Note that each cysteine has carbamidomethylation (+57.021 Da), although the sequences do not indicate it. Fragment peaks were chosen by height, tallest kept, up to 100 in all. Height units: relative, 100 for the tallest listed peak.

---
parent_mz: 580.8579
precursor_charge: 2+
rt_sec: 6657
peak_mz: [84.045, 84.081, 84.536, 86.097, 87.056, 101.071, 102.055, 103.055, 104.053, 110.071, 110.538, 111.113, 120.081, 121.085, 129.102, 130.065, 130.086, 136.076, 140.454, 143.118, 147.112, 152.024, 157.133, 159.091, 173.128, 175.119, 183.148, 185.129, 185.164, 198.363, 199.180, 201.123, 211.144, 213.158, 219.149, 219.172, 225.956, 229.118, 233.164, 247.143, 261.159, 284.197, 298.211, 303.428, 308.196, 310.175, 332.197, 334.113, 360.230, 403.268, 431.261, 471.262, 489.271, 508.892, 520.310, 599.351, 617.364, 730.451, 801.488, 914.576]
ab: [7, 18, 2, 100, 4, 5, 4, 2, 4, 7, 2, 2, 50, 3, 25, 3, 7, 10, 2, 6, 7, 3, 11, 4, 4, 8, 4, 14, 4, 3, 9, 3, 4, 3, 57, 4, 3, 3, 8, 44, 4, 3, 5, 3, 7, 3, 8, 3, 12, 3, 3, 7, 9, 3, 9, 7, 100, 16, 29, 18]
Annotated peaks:
y_1 +K: 147.112
y_2 +Y: 310.175
y_4 +PL: 520.310
y_5 +P: 617.364
y_6 +L: 730.451
y_7 +A: 801.488
y_8 +I: 914.576
b_2 +VF: 247.143
b_3 +I: 360.230
b_4 +A: 431.261
y_1-H2O: 129.102
y_1-NH3: 130.086
a_2: 219.149
a_4: 403.268
internal IA-CO: 157.133
internal LP-CO: 183.148
internal IA: 185.129
internal LP: 211.144
internal FI-CO: 233.164
internal FI: 261.159
internal IAL: 298.211
internal LPP: 308.196
internal FIA: 332.197
internal PPLY: 471.262
immonium K-NH3: 84.081
immonium L/I: 86.097
immonium F: 120.081
immonium Y: 136.076
immonium F isotope: 121.085
Ranked matches:
* VFIALPPLYK	0.99
PTMs: none; Chemical formula: C60H93N11O12; Error: +0.6 ppm; Matched intensity: 82%; Bond coverage: 7 of 9; Protein: DNA topoisomerase 4 subunit B (parE, A0ABM5LWY9); Residues: 532-541; Organism: Bacillus atrophaeus

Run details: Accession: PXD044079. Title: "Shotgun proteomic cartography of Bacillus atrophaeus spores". In terms of species, the sample is from Bacillus atrophaeus ATCC 9372. Sample details: strain: ATCC 9372; material: spores; extract: SDS-PAGE single band, trypsin digest. The protein sample was treated with trypsin for digestion. Spectra were acquired on Q Exactive HF.